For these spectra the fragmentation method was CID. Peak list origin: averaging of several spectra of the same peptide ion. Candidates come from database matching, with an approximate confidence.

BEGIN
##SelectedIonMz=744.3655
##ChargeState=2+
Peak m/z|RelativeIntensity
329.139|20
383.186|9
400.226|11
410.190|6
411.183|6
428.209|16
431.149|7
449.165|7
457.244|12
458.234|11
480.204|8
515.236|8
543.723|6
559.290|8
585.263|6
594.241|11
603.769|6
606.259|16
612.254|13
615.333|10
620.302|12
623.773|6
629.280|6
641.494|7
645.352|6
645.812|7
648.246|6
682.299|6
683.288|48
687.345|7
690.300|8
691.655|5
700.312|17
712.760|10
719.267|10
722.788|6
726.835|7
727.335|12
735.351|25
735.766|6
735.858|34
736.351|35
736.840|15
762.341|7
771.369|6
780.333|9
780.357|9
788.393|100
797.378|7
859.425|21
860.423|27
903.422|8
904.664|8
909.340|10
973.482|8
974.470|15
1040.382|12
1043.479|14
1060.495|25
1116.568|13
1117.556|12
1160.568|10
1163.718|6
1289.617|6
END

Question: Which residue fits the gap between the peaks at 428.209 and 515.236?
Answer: A difference of 87.027 is observed; it matches serine (S), residue mass 87.032.

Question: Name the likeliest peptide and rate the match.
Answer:
#1 QAEVSNAPAYGRPQ	almost certain

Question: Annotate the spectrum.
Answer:
  400.226 y3
  457.244 y4
  620.302 y5
  788.393 y7
  859.425 y8
  973.482 y9
  1060.495 y10
  329.139 b3
  428.209 b4
  515.236 b5
  629.280 b6
  700.312 b7
  797.378 b8
  771.369 y7-NH3
  1043.479 y10-NH3
  410.190 b4-H2O
  411.183 b4-NH3
  612.254 b6-NH3
  682.299 b7-H2O
  683.288 b7-NH3
  780.333 b8-NH3
  735.351 p-H2O^2+
  735.858 p-H2O^2+ 13C
  736.351 p-H2O^2+ 13C2
  736.840 p-H2O^2+ 13C3

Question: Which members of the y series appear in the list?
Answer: y3, y4, y5, y7, y8, y9 and y10.

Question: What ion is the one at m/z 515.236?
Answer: The peak at m/z 515.236 is the ion b5, which here means the first 5 residues (QAEVS), charge 1+.

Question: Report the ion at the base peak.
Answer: The peak at m/z 788.393 is assigned to y7, which represents the last 7 residues (PAYGRPQ), charge 1+.

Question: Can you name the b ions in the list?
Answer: b3, b4, b5, b6, b7 and b8.